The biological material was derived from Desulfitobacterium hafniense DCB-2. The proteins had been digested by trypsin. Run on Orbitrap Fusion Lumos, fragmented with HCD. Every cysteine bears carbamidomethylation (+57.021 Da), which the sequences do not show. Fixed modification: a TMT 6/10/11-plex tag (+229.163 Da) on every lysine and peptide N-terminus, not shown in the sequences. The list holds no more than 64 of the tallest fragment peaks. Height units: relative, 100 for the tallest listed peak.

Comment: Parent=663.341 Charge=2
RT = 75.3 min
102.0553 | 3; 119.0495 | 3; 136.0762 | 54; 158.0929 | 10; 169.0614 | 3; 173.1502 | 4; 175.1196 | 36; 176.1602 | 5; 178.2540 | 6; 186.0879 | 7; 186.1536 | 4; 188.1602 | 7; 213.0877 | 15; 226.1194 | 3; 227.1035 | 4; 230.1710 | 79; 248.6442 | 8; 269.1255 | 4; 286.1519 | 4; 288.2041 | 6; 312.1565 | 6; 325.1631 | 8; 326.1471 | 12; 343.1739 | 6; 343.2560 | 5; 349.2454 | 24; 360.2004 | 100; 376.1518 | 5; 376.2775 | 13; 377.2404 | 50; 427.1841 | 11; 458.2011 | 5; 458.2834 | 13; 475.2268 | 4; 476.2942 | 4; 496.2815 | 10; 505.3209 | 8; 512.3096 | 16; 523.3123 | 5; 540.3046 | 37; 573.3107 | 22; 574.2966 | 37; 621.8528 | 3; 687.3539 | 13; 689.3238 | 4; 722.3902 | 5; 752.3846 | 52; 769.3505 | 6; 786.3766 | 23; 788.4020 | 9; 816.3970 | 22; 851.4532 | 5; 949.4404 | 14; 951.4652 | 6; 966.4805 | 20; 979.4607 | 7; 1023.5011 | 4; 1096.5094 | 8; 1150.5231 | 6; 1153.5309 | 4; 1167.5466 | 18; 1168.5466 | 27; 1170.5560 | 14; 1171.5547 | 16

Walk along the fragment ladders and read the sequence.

Precursor m/z 663.341, charge 2+, neutral mass 1324.667 Da.

In the y series, reading runs from the C-terminus and begins at water plus a proton (19.018):
y1 175.1196: +156.1018 = R
y3 360.2004: +185.0808 = maybe A + N, or G + Q; order not shown
y4 475.2268: +115.0264 = D
y5 574.2966: +99.0698 = V
y6 689.3238: +115.0272 = D
y7 786.3766: +97.0528 = P
y8 949.4404: +163.0638 = Y
Remainder from the last y ion to MH+: 376.23 = F with the terminal +229.16

We read the b series from the N-terminus, starting from a proton (1.007):
b1 377.2404: +376.2331 = F with the terminal +229.16
b2 540.3046: +163.0642 = Y
b4 752.3846: +212.0800 = maybe D + P; order not shown
b5 851.4532: +99.0686 = V
b6 966.4805: +115.0273 = D
b7 1023.5011: +57.0206 = G
Last b ion to MH+ minus water: 284.16 = maybe Q + R; order not shown

From b 1023.5011, y 175.1196 and the neutral mass: 128.06 = Q

Peptide match FYPDVDGQR; calc. mass 1324.661 Da.

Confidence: 99%
Ion assignments: 136.0762: imm(Y) | 158.0929: y1-NH3 | 175.1196: y1 | 186.0879: GQ internal | 213.0877: PD internal | 230.1710: whole tag | 286.1519: y2-NH3 | 312.1565: PDV internal | 343.1739: y3-NH3 | 349.2454: a1 | 360.2004: y3 | 376.1518: YPD internal | 377.2404: b1 | 427.1841: PDVD internal | 458.2011: y4-NH3 | 475.2268: y4 | 512.3096: a2 | 540.3046: b2 | 574.2966: y5 | 689.3238: y6 | 752.3846: b4 | 769.3505: y7-NH3 | 786.3766: y7 | 851.4532: b5 | 949.4404: y8 | 966.4805: b6 | 1023.5011: b7